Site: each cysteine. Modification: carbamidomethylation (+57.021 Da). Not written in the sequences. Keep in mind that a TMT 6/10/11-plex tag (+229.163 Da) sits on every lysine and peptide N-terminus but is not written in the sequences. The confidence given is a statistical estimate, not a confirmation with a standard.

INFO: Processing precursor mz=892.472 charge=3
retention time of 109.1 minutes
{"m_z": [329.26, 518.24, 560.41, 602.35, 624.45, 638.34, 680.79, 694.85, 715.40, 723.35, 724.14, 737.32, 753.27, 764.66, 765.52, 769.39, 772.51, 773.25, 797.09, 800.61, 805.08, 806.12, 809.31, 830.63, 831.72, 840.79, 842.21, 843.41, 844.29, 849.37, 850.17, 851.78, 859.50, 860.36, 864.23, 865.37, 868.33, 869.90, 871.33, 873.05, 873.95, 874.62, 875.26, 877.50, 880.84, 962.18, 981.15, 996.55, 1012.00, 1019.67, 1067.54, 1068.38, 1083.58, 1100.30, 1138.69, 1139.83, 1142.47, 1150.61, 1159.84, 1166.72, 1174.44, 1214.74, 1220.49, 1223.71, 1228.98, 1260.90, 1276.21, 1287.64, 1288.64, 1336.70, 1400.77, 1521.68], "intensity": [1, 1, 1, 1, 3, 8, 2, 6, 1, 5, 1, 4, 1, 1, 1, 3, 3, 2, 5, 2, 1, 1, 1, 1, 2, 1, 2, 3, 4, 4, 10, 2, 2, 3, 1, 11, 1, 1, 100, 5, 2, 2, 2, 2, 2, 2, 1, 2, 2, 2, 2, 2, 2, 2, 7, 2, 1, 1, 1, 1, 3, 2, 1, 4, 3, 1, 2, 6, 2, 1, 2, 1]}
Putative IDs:
1. VLCLGVPVAHLGM(+15.99)SNEEM(+15.99)TK, 0.99
PTMs: oxidation on M13 and oxidation on M18; Elemental formula: C109[13C]8H197N27[15N]2O35S3; Share of listed intensity explained: 60%; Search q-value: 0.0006; Organism: Paratrimastix pyriformis; Order not shown by the fragments: V1-G5, P7-A9, S14-E16, T19-K20
Peak annotations:
y3 624.45
b10 2+ 638.34
b11 2+ 694.85
b12 2+ 723.35
y11 2+ 769.39
b5 772.51
b13 2+ 797.09
y5-NH3 865.37
b6 871.33
b16 2+ 962.18
y7 1083.58
b18 2+ 1100.30
b9 1138.69
b9 iso1 1139.83
y9 1287.64
y9 iso1 1288.64

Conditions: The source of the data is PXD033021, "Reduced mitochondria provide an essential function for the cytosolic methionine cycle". Organism of origin: Paratrimastix pyriformis. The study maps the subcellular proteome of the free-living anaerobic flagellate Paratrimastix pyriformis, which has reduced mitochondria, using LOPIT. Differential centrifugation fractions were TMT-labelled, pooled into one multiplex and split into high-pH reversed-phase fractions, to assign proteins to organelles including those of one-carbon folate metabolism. Differential centrifugation fractions (9 pellets plus cytosol); SP3 trypsin digestion; TMT10plex labelling; pooled and high-pH reversed-phase fractionated into 8 fractions; nanoLC on 50 cm EASY-Spray column, Orbitrap Fusion SPS-MS3. Sample conditions: material: cells; tmt channels: differential centrifugation subcellular fractions (LOPIT). Digestion of the proteins employed trypsin. The peptide ions were fragmented by CID; the mass spectrometer was Orbitrap Fusion. Low-resolution MS/MS; allow 0.5 m/z on fragment masses.